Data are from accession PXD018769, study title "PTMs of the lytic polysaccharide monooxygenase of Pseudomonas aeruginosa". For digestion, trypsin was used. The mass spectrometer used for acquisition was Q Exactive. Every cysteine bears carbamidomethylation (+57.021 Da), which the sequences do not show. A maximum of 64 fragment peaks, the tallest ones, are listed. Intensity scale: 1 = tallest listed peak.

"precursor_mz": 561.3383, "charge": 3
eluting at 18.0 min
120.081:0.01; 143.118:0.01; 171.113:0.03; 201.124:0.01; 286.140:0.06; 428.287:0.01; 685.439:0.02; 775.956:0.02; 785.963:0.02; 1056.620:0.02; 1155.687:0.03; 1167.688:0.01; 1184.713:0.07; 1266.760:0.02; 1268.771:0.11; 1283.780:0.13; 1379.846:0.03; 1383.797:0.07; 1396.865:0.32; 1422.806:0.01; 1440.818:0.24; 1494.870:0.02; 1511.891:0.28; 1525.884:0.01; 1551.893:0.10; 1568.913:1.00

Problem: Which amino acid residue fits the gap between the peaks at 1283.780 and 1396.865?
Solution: Taking the difference yields 113.085, in agreement with leucine or isoleucine (L/I), residue mass 113.084.

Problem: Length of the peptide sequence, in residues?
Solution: It contains 15 residues.

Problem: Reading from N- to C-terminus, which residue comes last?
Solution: K = lysine.

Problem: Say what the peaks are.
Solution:
428.287	y4+
685.439	y6+ +TR
1184.713	y10+
1283.780	y11+ +V
1396.865	y12+ +L
1511.891	y13+ +D
1568.913	y14+ +G
171.113	b2+ +IG
286.140	b3+ +D
201.124	y2-NH3+
1167.688	y10-NH3+
1266.760	y11-NH3+
1379.846	y12-NH3+
1494.870	y13-NH3+
1551.893	y14-NH3+
775.956	y14-H2O++
143.118	a2+

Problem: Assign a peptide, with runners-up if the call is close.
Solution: IGDLVTIRETRPLAK (99%)

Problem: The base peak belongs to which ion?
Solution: m/z 1568.913 = y14+; the last 14 residues (GDLVTIRETRPLAK), charge 1+.

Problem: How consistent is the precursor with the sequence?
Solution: theoretical_mz=561.3368; error=+2.6 ppm.